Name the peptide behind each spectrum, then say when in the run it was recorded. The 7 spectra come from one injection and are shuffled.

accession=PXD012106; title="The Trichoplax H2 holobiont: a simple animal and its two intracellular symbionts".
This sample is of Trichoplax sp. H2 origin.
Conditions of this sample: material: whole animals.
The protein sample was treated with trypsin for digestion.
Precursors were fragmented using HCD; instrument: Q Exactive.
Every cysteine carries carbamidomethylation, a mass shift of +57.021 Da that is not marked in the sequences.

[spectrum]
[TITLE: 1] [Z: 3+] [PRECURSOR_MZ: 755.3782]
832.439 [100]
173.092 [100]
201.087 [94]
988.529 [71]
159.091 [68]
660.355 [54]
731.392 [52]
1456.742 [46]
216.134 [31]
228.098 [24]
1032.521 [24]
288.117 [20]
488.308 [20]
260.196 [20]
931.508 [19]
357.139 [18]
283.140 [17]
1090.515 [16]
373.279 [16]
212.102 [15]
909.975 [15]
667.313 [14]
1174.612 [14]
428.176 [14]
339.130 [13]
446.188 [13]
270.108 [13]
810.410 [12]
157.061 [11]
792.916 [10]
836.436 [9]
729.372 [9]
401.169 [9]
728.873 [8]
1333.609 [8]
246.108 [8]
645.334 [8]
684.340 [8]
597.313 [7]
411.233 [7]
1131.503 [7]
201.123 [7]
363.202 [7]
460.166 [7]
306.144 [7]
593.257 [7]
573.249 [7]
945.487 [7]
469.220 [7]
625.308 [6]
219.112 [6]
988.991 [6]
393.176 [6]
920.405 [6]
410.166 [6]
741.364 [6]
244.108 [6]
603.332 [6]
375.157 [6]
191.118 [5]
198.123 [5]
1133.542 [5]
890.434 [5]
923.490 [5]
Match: AESSAFSKPNAWGVTAGDDLLK (confidence 99%)
Interpreted peaks: 159.091 = Imm-W | 173.092 = a(2) | 191.118 = AF-CO internal | 198.123 = SK-H2O internal | 201.087 = b(2) | 201.123 = VT internal | 212.102 = PN internal | 216.134 = SK internal | 219.112 = AF internal | 228.098 = SSA-H2O internal | 244.108 = WG internal | 246.108 = SSA internal | 260.196 = y(2) | 270.108 = b(3)-H2O | 283.140 = PNA internal | 288.117 = b(3) | 306.144 = SAF internal | 357.139 = b(4)-H2O | 363.202 = FSK internal | 373.279 = y(3) | 393.176 = SSAF internal | 401.169 = GDDL internal | 411.233 = KPNA internal | 428.176 = b(5)-H2O | 446.188 = b(5) | 469.220 = PNAW internal | 488.308 = y(4) | 593.257 = b(6) | 603.332 = y(5) | 625.308 = PNAWGV internal | 660.355 = y(6) | 667.313 = b(13)^2 | 728.873 = y(14)^2 | 729.372 = y(14)^2 13C | 731.392 = y(7) | 792.916 = y(15)^2 | 832.439 = y(8) | 836.436 = y(16)^2 | 909.975 = y(17)^2 | 931.508 = y(9) | 945.487 = y(18)^2 | 988.529 = y(10) | 1032.521 = y(20)^2 | 1090.515 = b(11) | 1174.612 = y(11) | 1333.609 = b(13) | 1456.742 = y(14)
RT: 345.2 min

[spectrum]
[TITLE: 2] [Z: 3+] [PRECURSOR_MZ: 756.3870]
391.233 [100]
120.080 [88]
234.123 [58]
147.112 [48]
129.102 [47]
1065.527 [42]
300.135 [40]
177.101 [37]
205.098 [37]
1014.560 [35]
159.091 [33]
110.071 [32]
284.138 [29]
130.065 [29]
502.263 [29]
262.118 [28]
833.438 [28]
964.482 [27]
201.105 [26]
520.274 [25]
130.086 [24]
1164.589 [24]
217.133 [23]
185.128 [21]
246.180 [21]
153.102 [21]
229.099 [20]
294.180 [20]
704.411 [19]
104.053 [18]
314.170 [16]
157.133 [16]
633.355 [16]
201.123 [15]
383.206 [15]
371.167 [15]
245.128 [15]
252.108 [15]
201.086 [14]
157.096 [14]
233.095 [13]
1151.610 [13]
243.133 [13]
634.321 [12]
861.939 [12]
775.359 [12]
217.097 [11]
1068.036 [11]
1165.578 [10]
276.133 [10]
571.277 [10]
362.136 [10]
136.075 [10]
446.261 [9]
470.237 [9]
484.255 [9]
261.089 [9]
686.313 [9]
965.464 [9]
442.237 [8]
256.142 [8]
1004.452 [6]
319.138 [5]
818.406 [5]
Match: NFGTTISPWVVTMEALEPFK (confidence 99%)
Interpreted peaks: 104.053 = Imm-M | 120.080 = Imm-F | 129.102 = y(1)-H2O | 130.086 = y(1)-NH3 | 147.112 = y(1) | 157.133 = AL-CO internal | 159.091 = Imm-W | 177.101 = FG-CO internal | 185.128 = AL internal | 201.086 = EA internal | 201.123 = IS internal | 205.098 = FG internal | 217.133 = PF-CO internal | 233.095 = TM internal | 234.123 = a(2) | 243.133 = LE internal | 245.128 = PF internal | 256.142 = PW-CO internal | 261.089 = ME internal | 262.118 = b(2) | 284.138 = PW internal | 294.180 = y(2) | 314.170 = EAL internal | 319.138 = b(3) | 362.136 = TME internal | 371.167 = SPW internal | 383.206 = PWV internal | 391.233 = y(3) | 470.237 = SPWV internal | 484.255 = ISPW internal | 502.263 = y(4)-H2O | 520.274 = y(4) | 633.355 = y(5) | 634.321 = b(6) | 818.406 = b(8) | 833.438 = y(7) | 964.482 = y(8) | 1065.527 = y(9) | 1068.036 = y(19)-H2O^2 | 1164.589 = y(10)
RT: 422.2 min

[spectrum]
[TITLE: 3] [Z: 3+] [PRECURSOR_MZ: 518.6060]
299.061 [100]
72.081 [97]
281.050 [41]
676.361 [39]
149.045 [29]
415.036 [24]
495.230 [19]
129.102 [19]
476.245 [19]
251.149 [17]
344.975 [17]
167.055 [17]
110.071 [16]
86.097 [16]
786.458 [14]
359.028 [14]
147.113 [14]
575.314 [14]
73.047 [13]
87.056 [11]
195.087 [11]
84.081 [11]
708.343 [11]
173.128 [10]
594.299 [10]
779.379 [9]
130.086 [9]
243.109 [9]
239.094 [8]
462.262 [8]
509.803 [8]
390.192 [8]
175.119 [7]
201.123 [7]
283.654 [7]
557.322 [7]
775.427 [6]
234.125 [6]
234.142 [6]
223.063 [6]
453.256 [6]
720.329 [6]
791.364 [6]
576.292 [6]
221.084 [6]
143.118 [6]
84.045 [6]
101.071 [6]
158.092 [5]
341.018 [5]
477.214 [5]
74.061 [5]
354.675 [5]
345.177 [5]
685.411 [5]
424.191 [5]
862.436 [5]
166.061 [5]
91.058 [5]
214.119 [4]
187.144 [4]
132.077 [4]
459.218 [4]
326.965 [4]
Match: GHTQAVNAVTVNQSK (confidence 99%)
Interpreted peaks: 72.081 = Imm-V | 74.061 = y(1)^2 | 84.045 = Imm-Q-NH3 | 84.081 = Imm-K-NH3 | 87.056 = Imm-N | 101.071 = Imm-Q | 110.071 = Imm-H | 129.102 = y(1)-H2O | 130.086 = y(1)-NH3 | 147.113 = y(1) | 195.087 = b(2) | 234.142 = y(2) | 345.177 = y(3)-NH3 | 354.675 = b(7)^2 | 390.192 = b(8)^2 | 424.191 = b(4) | 459.218 = y(4)-NH3 | 476.245 = y(4) | 477.214 = b(5)-H2O | 495.230 = b(5) | 575.314 = y(5) | 576.292 = b(6)-H2O | 594.299 = b(6) | 676.361 = y(6) | 708.343 = b(7) | 775.427 = y(7) | 779.379 = b(8)
RT: 50.1 min

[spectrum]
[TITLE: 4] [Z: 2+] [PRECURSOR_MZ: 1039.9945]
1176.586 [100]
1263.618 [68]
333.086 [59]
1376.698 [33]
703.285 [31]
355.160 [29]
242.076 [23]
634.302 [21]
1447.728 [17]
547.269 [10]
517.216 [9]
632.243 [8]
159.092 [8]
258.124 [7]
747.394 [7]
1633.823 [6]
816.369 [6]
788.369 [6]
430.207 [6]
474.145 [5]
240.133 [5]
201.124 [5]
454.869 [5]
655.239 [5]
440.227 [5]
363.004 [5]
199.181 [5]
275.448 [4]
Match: DGCIWALSPGFQLSGDEVK (confidence 99%)
Interpreted peaks: 159.092 = Imm-W | 201.124 = LS internal | 258.124 = WA internal | 333.086 = b(3) | 430.207 = PGFQ internal | 547.269 = y(5) | 632.243 = b(5) | 634.302 = y(6) | 703.285 = b(6) | 747.394 = y(7) | 788.369 = a(7) | 816.369 = b(7) | 1176.586 = y(11) | 1263.618 = y(12) | 1376.698 = y(13) | 1447.728 = y(14) | 1633.823 = y(15)
RT: 370.8 min

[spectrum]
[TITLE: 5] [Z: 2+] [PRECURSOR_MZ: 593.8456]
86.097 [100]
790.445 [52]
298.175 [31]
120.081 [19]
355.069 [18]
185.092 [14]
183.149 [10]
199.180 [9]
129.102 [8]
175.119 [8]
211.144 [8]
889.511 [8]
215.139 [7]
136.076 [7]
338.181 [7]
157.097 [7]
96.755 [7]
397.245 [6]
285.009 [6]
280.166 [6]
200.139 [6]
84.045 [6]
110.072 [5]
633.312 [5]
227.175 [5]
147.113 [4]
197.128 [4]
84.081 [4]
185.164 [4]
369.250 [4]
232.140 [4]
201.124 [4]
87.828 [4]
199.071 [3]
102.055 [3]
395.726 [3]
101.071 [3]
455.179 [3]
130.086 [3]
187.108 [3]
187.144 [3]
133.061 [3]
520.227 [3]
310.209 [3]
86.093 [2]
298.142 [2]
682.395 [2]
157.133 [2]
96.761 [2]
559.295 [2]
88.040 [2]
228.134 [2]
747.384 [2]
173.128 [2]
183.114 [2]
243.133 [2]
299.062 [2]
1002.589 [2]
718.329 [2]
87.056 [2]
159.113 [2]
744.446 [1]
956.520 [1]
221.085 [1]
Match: SPIVPLIEYR (confidence 99%)
Interpreted peaks: 84.045 = Imm-E-H2O | 86.097 = Imm-L/I | 102.055 = Imm-E | 136.076 = Imm-Y | 157.097 = a(2) | 175.119 = y(1) | 183.149 = PI-CO internal | 185.092 = b(2) | 197.128 = VP internal | 199.180 = LI-CO internal | 211.144 = PI internal | 215.139 = IE-CO internal | 227.175 = LI internal | 243.133 = IE internal | 280.166 = b(3)-H2O | 298.175 = b(3) | 310.209 = PIV internal | 338.181 = y(2) | 369.250 = a(4) | 395.726 = y(6)^2 | 397.245 = b(4) | 790.445 = y(6) | 889.511 = y(7) | 1002.589 = y(8)
RT: 226.4 min

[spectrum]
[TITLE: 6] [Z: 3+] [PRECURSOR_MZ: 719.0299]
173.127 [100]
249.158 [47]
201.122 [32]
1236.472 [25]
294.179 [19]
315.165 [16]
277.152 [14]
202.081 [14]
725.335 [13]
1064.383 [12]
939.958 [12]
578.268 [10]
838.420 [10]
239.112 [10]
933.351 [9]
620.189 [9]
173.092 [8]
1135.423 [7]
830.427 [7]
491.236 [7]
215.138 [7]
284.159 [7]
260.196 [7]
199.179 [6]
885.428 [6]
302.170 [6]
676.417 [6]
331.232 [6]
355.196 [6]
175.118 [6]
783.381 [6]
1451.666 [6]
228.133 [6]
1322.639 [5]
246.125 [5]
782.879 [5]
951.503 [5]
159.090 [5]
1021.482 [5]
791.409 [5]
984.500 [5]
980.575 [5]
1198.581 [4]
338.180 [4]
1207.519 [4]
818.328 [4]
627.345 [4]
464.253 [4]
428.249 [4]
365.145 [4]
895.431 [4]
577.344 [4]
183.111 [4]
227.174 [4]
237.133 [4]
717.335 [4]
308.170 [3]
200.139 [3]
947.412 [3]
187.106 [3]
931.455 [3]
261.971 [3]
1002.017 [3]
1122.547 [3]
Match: IYSNLIESNHVEEFSVFK (confidence 99%)
Interpreted peaks: 249.158 = a(2) | 277.152 = b(2) | 294.179 = y(2) | 315.165 = SNL internal | 365.145 = YSN internal | 428.249 = SNLI internal | 627.345 = y(5) | 717.335 = y(12)-H2O^2 | 782.879 = y(13)^2 | 783.381 = y(13)^2 13C | 885.428 = y(7) | 939.958 = y(16)^2 | 984.500 = y(8) | 1021.482 = y(17)^2 | 1322.639 = y(11) | 1451.666 = y(12)
Another precursor seems to contribute: IAWATSDSDPYIIFSGGMAR, 3+, precursor 720.01. Ions: 175.118 = y(1) | 491.236 = y(5) | 578.268 = y(6) | 725.335 = y(7) | 838.420 = y(8) | 951.503 = y(9) | 1207.519 = b(11)
RT: 395.6 min

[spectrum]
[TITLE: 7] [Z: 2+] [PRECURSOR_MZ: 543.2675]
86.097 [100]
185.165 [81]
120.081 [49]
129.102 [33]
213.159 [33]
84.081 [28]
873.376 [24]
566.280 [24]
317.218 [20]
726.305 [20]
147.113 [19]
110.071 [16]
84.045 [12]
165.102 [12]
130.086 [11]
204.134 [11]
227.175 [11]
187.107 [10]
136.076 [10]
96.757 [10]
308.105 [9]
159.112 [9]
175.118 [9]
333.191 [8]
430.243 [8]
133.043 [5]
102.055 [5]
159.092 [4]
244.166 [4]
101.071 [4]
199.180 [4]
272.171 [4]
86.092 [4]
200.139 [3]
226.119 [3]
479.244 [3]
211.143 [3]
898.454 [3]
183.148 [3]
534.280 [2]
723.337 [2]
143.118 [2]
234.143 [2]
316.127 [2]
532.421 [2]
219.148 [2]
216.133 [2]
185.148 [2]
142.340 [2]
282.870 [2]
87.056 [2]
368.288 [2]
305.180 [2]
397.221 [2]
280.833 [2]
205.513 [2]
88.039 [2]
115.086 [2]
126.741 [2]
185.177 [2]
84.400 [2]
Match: LVFCSSSASK (confidence 99%)
Interpreted peaks: 84.081 = Imm-K-NH3 | 86.097 = Imm-L/I | 120.081 = Imm-F | 129.102 = y(1)-H2O | 130.086 = y(1)-NH3 | 133.043 = Imm-C(cam) | 147.113 = y(1) | 185.165 = a(2) | 213.159 = b(2) | 216.133 = y(2)-H2O | 234.143 = y(2) | 305.180 = y(3) | 308.105 = FC internal | 479.244 = y(5) | 566.280 = y(6) | 726.305 = y(7) | 873.376 = y(8)
RT: 76.6 min